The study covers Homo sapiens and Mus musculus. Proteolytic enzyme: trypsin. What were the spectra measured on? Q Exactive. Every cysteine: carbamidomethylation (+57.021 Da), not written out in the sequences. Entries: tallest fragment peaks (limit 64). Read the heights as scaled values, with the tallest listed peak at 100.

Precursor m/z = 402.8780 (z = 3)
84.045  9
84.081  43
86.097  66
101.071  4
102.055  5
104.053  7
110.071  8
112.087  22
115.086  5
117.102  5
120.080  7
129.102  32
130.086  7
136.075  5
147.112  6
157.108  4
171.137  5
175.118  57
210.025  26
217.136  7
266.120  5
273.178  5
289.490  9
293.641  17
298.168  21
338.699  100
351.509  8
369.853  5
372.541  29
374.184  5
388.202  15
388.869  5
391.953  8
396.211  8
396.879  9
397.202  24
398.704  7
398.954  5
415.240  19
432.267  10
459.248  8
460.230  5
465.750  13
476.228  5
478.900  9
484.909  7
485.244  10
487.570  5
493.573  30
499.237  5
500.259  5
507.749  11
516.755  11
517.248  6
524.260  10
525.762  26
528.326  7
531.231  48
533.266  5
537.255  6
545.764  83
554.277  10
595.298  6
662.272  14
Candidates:
1. VCRDMITRR | 99%
Mods: only the fixed ones; Formula: C47H87N19O14S2; Monoisotopic mass: 1205.6121 Da; Matched intensity: 54%; Cleavages seen: 6 of 8; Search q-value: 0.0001; Order not fixed by the main ion series: C2-R3, T7-R8
Ion assignments:
86.097 → L/I immonium
104.053 → M immonium
112.087 → R-NH3 immonium
157.108 → y(1)-H2O
175.118 → y(1)
266.120 → b(4) 2+
273.178 → y(4) 2+
338.699 → y(5) 2+
369.853 → y(8) 3+
396.211 → y(6) 2+
397.202 → precursor-NH3 3+
415.240 → y(3)-NH3
432.267 → y(3)
465.750 → y(7)-NH3 2+
507.749 → b(8)-H2O 2+
516.755 → b(8) 2+
528.326 → y(4)-NH3
531.231 → b(4)
545.764 → y(8)-NH3 2+
554.277 → y(8) 2+
662.272 → b(5)